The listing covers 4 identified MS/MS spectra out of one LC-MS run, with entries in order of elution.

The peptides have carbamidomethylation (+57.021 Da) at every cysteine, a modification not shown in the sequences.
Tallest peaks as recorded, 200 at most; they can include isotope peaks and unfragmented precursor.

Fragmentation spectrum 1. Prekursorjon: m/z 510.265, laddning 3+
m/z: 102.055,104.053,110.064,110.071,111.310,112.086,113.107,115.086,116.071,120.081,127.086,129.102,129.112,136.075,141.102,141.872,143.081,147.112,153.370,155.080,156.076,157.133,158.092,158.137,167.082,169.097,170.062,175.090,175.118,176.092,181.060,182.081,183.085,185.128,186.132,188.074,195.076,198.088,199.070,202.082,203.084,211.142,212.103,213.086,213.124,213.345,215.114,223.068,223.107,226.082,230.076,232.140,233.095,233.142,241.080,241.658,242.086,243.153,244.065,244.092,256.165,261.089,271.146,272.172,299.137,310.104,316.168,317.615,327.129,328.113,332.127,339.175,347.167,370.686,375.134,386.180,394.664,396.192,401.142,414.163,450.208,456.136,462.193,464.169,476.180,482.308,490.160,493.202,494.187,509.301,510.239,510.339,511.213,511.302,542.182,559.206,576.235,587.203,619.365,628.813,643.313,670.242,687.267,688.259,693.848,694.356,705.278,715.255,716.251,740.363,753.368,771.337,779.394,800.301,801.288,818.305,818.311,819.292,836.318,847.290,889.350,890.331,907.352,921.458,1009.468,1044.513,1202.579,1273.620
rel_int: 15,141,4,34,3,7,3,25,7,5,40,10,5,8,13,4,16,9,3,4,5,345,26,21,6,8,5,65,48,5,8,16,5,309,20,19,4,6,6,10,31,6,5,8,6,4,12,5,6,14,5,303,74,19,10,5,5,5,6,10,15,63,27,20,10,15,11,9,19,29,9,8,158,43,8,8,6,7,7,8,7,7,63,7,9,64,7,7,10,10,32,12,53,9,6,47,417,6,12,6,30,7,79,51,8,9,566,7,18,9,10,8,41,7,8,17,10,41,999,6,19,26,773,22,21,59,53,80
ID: AALASAHQCHPLPR, strong
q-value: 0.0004
Marked peaks:
1273.620: y11+
482.308: y4+
1044.513: y8+
1202.579: y10+
175.118: y1+
779.394: y6+
110.071: immonium H
158.092: y1-NH3+
115.086: a2+
272.172: y2+
143.081: b2+
256.165: b3+
619.365: y5+
694.356: y12++ iso1
693.848: y12++
112.086: immonium R-NH3
241.658: y4++
129.112: immonium R

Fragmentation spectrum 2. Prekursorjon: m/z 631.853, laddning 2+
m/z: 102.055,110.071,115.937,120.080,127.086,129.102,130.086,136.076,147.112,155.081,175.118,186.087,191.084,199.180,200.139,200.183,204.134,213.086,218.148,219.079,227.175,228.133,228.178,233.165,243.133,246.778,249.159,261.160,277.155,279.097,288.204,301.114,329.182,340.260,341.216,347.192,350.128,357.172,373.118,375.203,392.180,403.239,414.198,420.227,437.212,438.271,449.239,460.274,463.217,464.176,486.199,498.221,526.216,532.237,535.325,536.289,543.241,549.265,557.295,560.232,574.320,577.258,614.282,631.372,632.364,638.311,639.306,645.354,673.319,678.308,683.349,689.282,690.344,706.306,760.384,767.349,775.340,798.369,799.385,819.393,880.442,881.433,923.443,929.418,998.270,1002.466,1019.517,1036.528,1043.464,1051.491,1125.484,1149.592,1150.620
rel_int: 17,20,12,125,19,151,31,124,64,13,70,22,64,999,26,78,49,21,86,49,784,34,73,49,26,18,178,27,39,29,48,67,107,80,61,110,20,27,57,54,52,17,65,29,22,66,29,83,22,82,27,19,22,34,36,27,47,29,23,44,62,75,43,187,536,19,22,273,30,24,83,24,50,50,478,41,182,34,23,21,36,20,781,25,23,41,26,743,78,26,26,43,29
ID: LLLYDANIEAK, very strong
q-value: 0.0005
Marked peaks:
199.180: a2+
227.175: b2+
923.443: y8+
1036.528: y9+
760.384: y7+
645.354: y6+
249.159: internal LY-CO
129.102: y1-H2O+
136.076: immonium Y
347.192: y3+
329.182: y3-H2O+
218.148: y2+
460.274: y4+
464.176: internal YDAN
340.260: b3+
200.183: a2+ iso1
228.178: b2+ iso1
301.114: internal DAN
414.198: internal DANI
147.112: y1+
574.320: y5+
392.180: internal LYD
277.155: internal LY
228.133: internal NI
130.086: y1-NH3+
279.097: internal YD
200.139: y2-H2O+
1019.517: y9-NH3+
243.133: internal IE
557.295: y5-NH3+
463.217: internal LYDA
186.087: internal AN
102.055: immonium E

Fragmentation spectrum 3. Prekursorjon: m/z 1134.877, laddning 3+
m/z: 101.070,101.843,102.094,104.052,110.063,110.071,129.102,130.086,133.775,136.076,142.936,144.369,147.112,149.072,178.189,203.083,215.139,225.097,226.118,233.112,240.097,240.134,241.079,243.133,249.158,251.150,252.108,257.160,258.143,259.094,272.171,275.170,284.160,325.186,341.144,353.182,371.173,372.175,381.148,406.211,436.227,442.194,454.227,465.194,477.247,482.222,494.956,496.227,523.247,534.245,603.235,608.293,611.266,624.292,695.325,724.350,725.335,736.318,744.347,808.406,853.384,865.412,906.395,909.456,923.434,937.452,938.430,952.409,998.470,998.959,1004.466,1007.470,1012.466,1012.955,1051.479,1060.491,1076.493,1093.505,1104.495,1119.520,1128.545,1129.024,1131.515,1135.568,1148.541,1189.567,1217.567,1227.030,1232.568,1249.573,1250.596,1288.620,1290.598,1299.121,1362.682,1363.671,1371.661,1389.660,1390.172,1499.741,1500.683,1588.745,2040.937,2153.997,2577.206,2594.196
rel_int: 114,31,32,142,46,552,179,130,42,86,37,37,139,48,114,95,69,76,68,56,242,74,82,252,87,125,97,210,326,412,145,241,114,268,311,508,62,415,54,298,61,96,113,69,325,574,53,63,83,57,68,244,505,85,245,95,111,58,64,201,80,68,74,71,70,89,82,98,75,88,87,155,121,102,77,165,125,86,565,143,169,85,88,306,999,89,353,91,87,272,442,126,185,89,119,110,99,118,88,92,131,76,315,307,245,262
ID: (pyro)-QQIEELENHLATQANNSHITPQDLSMAMQK, very strong
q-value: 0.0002
Marked peaks:
1148.541: y10+
482.222: b4+
1104.495: b9+
110.071: immonium H
353.182: b3+
611.266: b5+
372.175: internal IEE
259.094: internal EE
1217.567: b10+
258.143: y2-NH3+
477.247: y4+
2040.937: b18+
341.144: internal PQD
2153.997: b19+
406.211: y3+
1249.573: y11+
325.186: a3+
243.133: internal IE
695.325: y6+
2577.206: b23-H2O+
608.293: y5+
240.097: b2+
275.170: y2+
257.160: y2-H2O+
808.406: y7+
129.102: y1-H2O+
1007.470: y18++
1119.520: b20-NH3++
104.052: immonium M
147.112: y1+
1500.683: b13-NH3+
130.086: y1-NH3+
1288.620: b11+
1076.493: a9+
251.150: internal HL
1012.466: b18-NH3++
1362.682: y12+
1389.660: b12+
101.070: immonium Q
454.227: a4+
1371.661: b12-H2O+
252.108: internal NH
442.194: internal TPQD
203.083: internal MA
724.350: b6+
1499.741: y13+
998.959: y18-NH3++
1131.515: y10-NH3+
1232.568: y11-NH3+
1093.505: y20++
241.079: internal EE-H2O
853.384: b7+
1051.479: y9+
1588.745: b14+
225.097: internal SH
998.470: y18-H2O++
906.395: y8-NH3+
923.434: y8+
215.139: internal IT
465.194: b4-NH3+
226.118: internal PQ
436.227: internal NHLA
381.148: internal ENH

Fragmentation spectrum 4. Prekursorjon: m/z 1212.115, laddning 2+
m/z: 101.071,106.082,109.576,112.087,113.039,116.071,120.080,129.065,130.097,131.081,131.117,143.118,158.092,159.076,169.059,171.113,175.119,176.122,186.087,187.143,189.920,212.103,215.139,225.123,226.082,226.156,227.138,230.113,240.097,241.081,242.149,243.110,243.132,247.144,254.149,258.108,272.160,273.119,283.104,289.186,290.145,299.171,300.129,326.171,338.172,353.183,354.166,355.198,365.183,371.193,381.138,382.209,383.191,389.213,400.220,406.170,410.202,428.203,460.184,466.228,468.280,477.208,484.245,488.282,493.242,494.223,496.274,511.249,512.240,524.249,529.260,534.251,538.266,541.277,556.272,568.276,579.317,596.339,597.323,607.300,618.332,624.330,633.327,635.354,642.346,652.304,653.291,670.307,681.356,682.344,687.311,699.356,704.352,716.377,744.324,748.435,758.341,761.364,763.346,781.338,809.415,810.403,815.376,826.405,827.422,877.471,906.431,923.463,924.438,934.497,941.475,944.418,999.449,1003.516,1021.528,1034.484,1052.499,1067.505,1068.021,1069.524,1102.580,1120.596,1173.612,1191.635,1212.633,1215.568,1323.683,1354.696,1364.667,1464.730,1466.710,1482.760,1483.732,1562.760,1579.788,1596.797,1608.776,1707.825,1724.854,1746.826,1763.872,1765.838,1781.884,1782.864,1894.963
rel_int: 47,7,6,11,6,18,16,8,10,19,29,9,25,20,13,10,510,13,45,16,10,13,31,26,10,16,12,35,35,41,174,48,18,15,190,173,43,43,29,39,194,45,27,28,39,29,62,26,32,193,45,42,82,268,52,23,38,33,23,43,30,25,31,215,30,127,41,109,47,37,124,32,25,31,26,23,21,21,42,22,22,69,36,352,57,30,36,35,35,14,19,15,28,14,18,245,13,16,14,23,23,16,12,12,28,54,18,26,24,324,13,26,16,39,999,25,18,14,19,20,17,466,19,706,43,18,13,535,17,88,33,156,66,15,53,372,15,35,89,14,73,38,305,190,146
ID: GTIQELGQNQYAVSGEIFVVDR, very strong
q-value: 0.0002
Marked peaks:
1021.528: y9+
1191.635: y11+
1354.696: y12+
175.119: y1+
1120.596: y10+
1596.797: y14+
635.354: y5+
934.497: y8+
1781.884: y16+
389.213: y3+
748.435: y6+
488.282: y4+
290.145: y2+
371.193: internal IQE
254.149: b3-H2O+
242.149: internal IQ
258.108: internal QE
1482.760: y13+
1894.963: y17+
529.260: b5+
511.249: b5-H2O+
1724.854: y15+
383.191: b4-NH3+
1763.872: y16-H2O+
624.330: b6-H2O+
642.346: b6+
877.471: y7+
400.220: b4+
243.110: internal QN
101.071: immonium Q
512.240: b5-NH3+
299.171: internal LGQ
186.087: internal GQ
272.160: b3+
273.119: y2-NH3+
382.209: b4-H2O+
1003.516: y9-H2O+
230.113: internal QE-CO
1707.825: y15-NH3+
240.097: internal QE-H2O
681.356: b7-H2O+
215.139: internal TI
353.183: internal IQE-H2O
827.422: b8+
300.129: internal GQN
225.123: internal EL-H2O
923.463: b9-H2O+
158.092: y1-NH3+
477.208: internal NQYA
924.438: b9-NH3+
809.415: b8-H2O+
406.170: internal NQY
159.076: b2+
1069.524: b10+
1068.021: y19-NH3++
131.081: a2+
1052.499: b10-NH3+
243.132: internal EL
1215.568: b11-NH3+
1102.580: y10-H2O+
810.403: b8-NH3+
120.080: immonium F
187.143: internal TI-CO
247.144: internal FV
682.344: b7-NH3+
941.475: b9+
176.122: y1+ iso1
112.087: immonium R-NH3
171.113: internal LG
143.118: internal LG-CO

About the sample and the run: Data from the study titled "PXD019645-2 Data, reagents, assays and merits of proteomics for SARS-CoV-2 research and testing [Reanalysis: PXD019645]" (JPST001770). Digestion enzyme: trypsin. The data come from Orbitrap Fusion Lumos.